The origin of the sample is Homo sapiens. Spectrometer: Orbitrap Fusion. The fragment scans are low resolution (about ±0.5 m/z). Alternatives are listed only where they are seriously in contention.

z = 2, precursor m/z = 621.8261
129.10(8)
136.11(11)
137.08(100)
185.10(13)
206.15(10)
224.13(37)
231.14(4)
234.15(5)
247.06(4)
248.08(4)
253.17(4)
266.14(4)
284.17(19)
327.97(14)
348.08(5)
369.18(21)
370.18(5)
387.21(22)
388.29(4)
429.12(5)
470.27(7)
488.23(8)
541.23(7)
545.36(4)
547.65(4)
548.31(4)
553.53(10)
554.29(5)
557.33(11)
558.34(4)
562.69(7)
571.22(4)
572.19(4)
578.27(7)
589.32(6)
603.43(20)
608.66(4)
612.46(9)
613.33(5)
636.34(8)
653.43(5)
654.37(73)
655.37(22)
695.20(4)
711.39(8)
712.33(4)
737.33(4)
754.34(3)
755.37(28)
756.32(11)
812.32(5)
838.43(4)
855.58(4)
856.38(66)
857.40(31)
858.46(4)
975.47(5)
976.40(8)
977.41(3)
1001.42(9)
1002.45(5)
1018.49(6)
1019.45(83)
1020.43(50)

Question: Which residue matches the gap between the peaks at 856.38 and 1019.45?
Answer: They sit 163.07 apart, and that matches tyrosine (Y) (residue mass 163.06).

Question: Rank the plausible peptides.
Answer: SK[+8.0142]YTTPSGEVR[+10.0083], almost certain

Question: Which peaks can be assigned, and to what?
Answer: 1019.45 is y9; 654.37 is y6; 856.38 is y8; 1020.43 is y9 iso1; 224.13 is b2; 857.40 is y8 iso1; 755.37 is y7; 655.37 is y6 iso1; 387.21 is b3; 369.18 is b3-H2O; 284.17 is y2; 327.97 is y6^2+; 185.10 is y1; 557.33 is y5; 136.11 is imm(Y); 206.15 is b2-H2O; 1001.42 is y9-H2O; 636.34 is y6-H2O; 488.23 is b4; 578.27 is y10^2+; 589.32 is b5; 812.32 is b8-H2O; 558.34 is y5 iso1; 571.22 is b5-H2O; 266.14 is y2-H2O; 838.43 is y8-H2O; 737.33 is y7-H2O; 388.29 is b3 iso1

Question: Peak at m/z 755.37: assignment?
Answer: Assignment for m/z 755.37: y7, i.e. the last 7 residues (TPSGEVR), charge 1+.

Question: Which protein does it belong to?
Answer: Puromycin-sensitive aminopeptidase-like protein (NPEPPSL1, A6NEC2), residues 162 to 172 (shared; other genes: 1).